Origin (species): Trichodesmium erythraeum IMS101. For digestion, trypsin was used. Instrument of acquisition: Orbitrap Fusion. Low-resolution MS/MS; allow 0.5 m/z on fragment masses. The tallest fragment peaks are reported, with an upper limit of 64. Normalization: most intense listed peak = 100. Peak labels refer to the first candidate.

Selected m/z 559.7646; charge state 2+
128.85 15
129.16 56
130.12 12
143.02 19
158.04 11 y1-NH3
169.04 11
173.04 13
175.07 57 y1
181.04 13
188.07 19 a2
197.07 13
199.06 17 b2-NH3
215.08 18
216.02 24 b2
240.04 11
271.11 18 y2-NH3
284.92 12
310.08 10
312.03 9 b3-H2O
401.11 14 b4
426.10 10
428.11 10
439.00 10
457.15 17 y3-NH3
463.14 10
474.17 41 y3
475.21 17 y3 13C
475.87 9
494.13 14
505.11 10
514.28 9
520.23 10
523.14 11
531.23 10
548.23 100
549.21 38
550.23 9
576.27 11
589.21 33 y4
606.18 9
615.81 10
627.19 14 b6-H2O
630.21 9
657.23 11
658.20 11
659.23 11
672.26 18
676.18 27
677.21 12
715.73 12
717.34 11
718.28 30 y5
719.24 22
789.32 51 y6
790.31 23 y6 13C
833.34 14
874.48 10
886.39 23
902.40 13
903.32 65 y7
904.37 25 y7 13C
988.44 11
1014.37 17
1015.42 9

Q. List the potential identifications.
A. NTNAEDWIR [near certain]

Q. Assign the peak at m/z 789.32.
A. The peak at m/z 789.32 is the ion y6, which here means the last 6 residues (AEDWIR), charge 1+.